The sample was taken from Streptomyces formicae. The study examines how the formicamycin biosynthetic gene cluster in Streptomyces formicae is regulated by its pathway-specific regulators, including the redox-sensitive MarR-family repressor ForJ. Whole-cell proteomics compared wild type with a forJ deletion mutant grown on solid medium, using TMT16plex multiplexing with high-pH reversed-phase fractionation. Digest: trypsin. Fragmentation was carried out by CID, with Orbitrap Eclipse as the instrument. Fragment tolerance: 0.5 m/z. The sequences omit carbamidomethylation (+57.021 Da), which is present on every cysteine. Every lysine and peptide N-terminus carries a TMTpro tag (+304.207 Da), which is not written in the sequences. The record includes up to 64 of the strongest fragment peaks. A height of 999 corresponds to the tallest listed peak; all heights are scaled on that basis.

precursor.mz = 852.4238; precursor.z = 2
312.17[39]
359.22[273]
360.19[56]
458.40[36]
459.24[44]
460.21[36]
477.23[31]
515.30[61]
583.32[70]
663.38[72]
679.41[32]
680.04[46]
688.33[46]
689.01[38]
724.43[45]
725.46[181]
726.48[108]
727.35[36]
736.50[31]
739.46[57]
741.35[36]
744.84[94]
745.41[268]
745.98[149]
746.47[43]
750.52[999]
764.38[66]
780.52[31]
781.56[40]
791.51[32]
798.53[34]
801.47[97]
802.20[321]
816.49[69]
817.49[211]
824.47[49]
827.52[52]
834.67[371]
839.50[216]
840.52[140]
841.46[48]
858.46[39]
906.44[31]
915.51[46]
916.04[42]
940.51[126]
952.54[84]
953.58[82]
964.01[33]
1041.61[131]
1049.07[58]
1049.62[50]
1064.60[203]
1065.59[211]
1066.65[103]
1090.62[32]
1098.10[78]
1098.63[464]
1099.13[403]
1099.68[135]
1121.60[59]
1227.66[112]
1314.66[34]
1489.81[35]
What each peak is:
* 477.23 = y4
* 764.38 = y6 +TW
* 1121.60 = y9 +PFL
* 583.32 = b2 +DY
* 827.52 = b4 +PF
* 940.51 = b5 +L
* 1041.61 = b6 +T
* 1227.66 = b7 +W
* 1314.66 = b8 +S
* 459.24 = y4-H2O
Call: DYPFLTWSNAW 0.90
PTMs: only the fixed ones; Calculated monoisotopic mass: 1702.8316 Da; Precursor error: +0.8 ppm; Share of listed intensity explained: 10%; Bonds covered: 6 of 10; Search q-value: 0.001; Source protein: Putative secreted tripeptidylaminopeptidase (KY5_0355c, A0A291Q1H4); Species: Streptomyces formicae; Precursor neutral mass: 1702.833 Da; Peptide ends: one end was not made by the enzyme